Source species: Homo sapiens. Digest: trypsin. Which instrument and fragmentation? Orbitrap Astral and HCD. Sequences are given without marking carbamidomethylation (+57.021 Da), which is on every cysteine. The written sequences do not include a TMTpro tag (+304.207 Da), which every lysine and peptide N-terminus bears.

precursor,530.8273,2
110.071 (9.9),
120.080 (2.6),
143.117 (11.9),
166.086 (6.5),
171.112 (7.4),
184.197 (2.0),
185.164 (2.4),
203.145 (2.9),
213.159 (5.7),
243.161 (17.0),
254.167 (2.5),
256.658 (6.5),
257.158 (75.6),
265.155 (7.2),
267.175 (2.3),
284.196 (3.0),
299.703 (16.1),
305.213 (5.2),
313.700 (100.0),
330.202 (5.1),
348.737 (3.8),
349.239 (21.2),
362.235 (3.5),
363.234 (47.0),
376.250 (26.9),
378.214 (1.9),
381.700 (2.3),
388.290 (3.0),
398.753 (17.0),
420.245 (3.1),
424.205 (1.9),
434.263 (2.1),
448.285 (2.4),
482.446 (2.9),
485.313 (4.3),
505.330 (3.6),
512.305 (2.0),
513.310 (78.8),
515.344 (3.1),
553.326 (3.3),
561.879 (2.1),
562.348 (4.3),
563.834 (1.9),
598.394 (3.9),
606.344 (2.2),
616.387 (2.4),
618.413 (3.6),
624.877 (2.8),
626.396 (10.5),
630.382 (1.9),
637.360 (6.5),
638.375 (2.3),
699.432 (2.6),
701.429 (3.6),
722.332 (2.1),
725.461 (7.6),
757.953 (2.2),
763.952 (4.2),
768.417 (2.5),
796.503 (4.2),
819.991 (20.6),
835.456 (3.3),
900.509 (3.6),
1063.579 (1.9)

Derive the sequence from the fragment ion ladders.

The precursor sits at m/z 530.8273 with charge 2+, so the neutral mass is 1059.640 Da.

The b ladder begins at 1.007 (a proton) and is read from the N-terminus:
b1 376.250: +375.243 = A with the terminal +304.21
b2 513.310: +137.060 = H
b3 626.396: +113.086 = L/I
b4 725.461: +99.065 = V
b5 796.503: +71.042 = A
Subtracting water and the last b ion from MH+: 246.13 = a gap that could be F + V

So far the sequence reads AHLVA{246.13}, with masses in place of the unread parts. Mass does not tell L from I, so L stands for either.

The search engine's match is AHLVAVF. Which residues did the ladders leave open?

The gap of 246.13 is VF, calculated 246.137.
The peptide's calculated mass is 1059.640 Da.

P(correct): 98%
Ion assignments: 166.086 [y1] | 265.155 [y2] | 376.250 [b1] | 513.310 [b2] | 626.396 [b3] | 725.461 [b4] | 363.234 [b4^2+] | 796.503 [b5] | 398.753 [b5^2+] | 448.285 [b6^2+] | 485.313 [a2] | 598.394 [a3] | 284.196 [internal LVA] | 110.071 [Imm-H] | 120.080 [Imm-F] | 305.213 [tag ion]